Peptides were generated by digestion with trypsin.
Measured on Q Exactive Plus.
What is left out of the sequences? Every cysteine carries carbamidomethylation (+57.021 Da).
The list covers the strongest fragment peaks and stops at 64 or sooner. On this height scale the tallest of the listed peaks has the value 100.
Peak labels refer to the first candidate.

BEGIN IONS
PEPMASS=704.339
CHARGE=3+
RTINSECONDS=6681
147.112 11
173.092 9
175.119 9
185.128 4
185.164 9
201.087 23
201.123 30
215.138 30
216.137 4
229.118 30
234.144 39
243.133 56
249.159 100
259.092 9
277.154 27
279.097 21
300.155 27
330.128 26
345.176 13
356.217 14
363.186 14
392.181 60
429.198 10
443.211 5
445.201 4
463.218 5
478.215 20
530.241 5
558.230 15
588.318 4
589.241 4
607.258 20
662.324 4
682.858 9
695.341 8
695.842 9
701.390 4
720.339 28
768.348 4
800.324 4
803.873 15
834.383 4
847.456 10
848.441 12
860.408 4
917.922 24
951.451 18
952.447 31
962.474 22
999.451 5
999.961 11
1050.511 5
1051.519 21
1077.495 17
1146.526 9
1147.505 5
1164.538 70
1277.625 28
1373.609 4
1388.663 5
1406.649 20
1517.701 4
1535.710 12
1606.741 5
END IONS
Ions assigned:
* 147.112 = y1+
* 234.144 = y2+
* 363.186 = y3+
* 478.215 = y4+
* 607.258 = y5+
* 720.339 = y6+
* 848.441 = y7+
* 962.474 = y8+
* 1077.495 = y9+
* 1164.538 = y10+
* 1277.625 = y11+
* 1406.649 = y12+
* 1535.710 = y13+
* 768.348 = y13++
* 1606.741 = y14+
* 803.873 = y14++
* 860.408 = y15++
* 917.922 = y16++
* 999.451 = y17++
* 277.154 = b2+
* 392.181 = b3+
* 834.383 = b7+
* 216.137 = y2-H2O+
* 345.176 = y3-H2O+
* 173.092 = y3-H2O++
* 589.241 = y5-H2O+
* 530.241 = y9-H2O++
* 1146.526 = y10-H2O+
* 1147.505 = y10-NH3+
* 1388.663 = y12-H2O+
* 1517.701 = y13-H2O+
* 249.159 = a2+
* 185.128 = internal LA
* 201.087 = internal AE
* 201.123 = internal LS
* 215.138 = internal EL-CO
* 229.118 = internal DL
* 243.133 = internal EL
* 259.092 = internal EE
* 279.097 = internal YD
* 300.155 = internal DLA
* 330.128 = internal AEE
* 429.198 = internal DLAE
* 443.211 = internal LAEE
* 445.201 = internal SDNK
* 463.218 = internal YDLA
* 999.961 = y17++ 13C
Peptide call: IYDLAEELSDNKLEDESK, 99%
Molecular formula: C90H143N21O37
Backbone bonds with an ion: 17 of 17
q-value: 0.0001
Protein: Merozoite surface protein 9, putative (PBANKA_1443300, A0A509B0Y3)
Order not fixed by the main ion series: none